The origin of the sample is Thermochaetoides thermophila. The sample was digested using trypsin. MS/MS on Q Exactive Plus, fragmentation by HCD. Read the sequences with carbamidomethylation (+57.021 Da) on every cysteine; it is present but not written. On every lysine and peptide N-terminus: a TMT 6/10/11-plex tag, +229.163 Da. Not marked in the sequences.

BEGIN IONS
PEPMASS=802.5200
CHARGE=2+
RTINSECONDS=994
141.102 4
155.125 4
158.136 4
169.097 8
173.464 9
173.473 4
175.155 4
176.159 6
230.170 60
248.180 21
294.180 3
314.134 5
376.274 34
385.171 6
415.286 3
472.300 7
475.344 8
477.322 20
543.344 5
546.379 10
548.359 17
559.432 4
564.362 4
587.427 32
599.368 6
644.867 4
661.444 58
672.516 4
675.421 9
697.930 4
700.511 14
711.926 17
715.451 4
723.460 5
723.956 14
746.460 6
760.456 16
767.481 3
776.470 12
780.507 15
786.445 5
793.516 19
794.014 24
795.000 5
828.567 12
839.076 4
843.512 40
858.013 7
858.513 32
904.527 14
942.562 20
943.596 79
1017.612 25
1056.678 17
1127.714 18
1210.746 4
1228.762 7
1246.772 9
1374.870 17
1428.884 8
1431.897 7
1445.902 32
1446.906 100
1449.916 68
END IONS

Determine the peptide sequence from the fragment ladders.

The precursor ion (m/z 802.5200, charge 2+) has a neutral mass of 1603.025 Da.

y series read C-terminus first; origin at water plus a proton (19.018):
y1 376.274: +357.256 = K(+229.16)
y2 477.322: +101.048 = T
y3 548.359: +71.037 = A
y4 661.444: +113.085 = L/I
y5 776.470: +115.026 = D
y6 904.527: +128.057 = Q
y7 1017.612: +113.085 = L/I
Last y -> MH+ (whole peptide): 586.42 = K(+229.16) with the terminal +229.16

The b series goes from the N-terminus, and its starting value is a proton (1.007):
b1 587.427: +586.420 = K(+229.16) with the terminal +229.16
b2 700.511: +113.084 = L/I
b3 828.567: +128.056 = Q
b4 943.596: +115.029 = D
b5 1056.678: +113.082 = L/I
b6 1127.714: +71.036 = A
b7 1228.762: +101.048 = T
Going from the last b ion to the whole peptide (MH+ minus water): 357.26 = K(+229.16)

The peptide in the match is KLQDIATK, at 1603.028 Da by calculation. These steps cannot tell L from I.

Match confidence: 99%
Fragment assignments:
  376.274 y1 +K
  477.322 y2 +T
  548.359 y3 +A
  661.444 y4 +I
  776.470 y5 +D
  904.527 y6 +Q
  1017.612 y7 +L
  587.427 b1 +K
  700.511 b2 +L
  828.567 b3 +Q
  943.596 b4 +D
  472.300 b4^2
  1056.678 b5 +I
  1127.714 b6 +A
  564.362 b6^2
  1228.762 b7 +T
  1210.746 b7-18
  559.432 a1
  672.516 a2
  793.516 parent-18^2
  230.170 cleaved tag
  794.014 parent-18^2 M+1